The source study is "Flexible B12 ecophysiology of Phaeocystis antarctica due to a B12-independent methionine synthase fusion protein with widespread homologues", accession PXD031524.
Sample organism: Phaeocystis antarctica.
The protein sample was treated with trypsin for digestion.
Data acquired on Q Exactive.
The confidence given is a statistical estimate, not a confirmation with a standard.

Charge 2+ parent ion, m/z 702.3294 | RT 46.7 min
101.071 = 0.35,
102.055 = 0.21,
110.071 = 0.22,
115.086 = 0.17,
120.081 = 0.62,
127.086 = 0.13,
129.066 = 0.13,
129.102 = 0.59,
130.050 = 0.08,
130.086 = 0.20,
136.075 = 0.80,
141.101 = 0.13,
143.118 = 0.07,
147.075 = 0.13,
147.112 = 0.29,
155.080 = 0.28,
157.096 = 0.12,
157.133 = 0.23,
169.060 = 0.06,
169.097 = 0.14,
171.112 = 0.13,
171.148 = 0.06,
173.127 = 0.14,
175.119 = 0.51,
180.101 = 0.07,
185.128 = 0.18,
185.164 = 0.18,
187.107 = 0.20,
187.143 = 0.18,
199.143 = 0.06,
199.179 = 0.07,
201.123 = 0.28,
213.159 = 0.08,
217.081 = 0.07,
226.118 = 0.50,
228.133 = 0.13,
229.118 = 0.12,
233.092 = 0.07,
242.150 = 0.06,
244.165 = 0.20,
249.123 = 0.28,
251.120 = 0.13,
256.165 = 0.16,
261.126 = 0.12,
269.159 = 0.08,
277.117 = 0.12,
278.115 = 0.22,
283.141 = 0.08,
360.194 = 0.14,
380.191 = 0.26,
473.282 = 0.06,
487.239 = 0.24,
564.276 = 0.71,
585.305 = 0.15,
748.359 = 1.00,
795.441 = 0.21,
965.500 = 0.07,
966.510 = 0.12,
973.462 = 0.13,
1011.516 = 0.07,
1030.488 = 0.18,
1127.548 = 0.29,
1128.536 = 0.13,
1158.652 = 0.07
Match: FEPGPQPEEAFR
Certainty: 0.90
Mods: none | Elemental formula: C64H90N16O20 | Calculated monoisotopic mass: 1402.6517 Da | Share of listed intensity explained: 37% | Backbone bonds with an ion: 5 of 11 | Protein: Mannosyltransferase (PANT1444_LOCUS12211, A0A7S0ERF4) | Precursor neutral mass: 1402.644 Da | Residues the ladder does not order: F1-E2, P5-Q6, P7-F11
Fragment assignments: 175.12 y1; 748.36 y6; 973.46 y8; 487.24 y8²⁺; 1030.49 y9; 1127.55 y10; 564.28 y10²⁺; 277.12 b2; 249.12 a2; 283.14 int(GPQ); 380.19 int(PGPQ); 101.07 immonium Q; 102.06 immonium E; 120.08 immonium F